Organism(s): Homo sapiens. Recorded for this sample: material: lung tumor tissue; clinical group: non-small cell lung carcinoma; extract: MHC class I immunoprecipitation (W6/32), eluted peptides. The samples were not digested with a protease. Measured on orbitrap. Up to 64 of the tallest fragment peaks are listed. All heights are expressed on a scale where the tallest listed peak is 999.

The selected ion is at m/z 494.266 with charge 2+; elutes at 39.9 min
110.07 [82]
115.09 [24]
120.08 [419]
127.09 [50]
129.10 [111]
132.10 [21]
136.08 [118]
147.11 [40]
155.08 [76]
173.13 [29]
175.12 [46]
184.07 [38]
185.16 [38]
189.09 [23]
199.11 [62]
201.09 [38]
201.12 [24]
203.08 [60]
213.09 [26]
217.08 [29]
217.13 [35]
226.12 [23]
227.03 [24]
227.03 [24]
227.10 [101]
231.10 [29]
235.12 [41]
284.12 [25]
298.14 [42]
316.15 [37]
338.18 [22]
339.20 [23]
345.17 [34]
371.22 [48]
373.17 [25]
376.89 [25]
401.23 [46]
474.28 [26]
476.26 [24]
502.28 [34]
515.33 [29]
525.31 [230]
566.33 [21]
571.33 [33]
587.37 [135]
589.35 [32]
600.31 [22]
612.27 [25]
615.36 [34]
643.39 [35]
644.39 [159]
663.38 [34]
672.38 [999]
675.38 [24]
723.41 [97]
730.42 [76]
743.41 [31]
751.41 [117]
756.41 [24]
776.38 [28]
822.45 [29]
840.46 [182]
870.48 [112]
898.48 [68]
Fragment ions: y3+ = 316.15; y4+ = 373.17; y7+ = 743.41; y8+ = 840.46; b3+ = 401.23; b4+ = 502.28; b5+ = 615.36; b6+ = 672.38; b8+ = 898.48; y2-H2O+ = 201.09; y3-H2O+ = 298.14; y8-H2O+ = 822.45; a2+ = 217.13; a4+ = 474.28; a5+ = 587.37; a6+ = 644.39; a8+ = 870.48; internal-GP-CO = 127.09; internal-GP = 155.08; internal-PE-CO = 199.11; internal-PE = 227.10; internal-GPE = 284.12; internal-PRTLG = 525.31; immonium F = 120.08
Suggested sequence: FPRTLGPEA (high, 99%)
Modified residues: none; Calculated monoisotopic mass: 986.5185 Da; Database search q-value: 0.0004; Observed mass: 986.517 Da; Order not shown by the fragments: P7-E8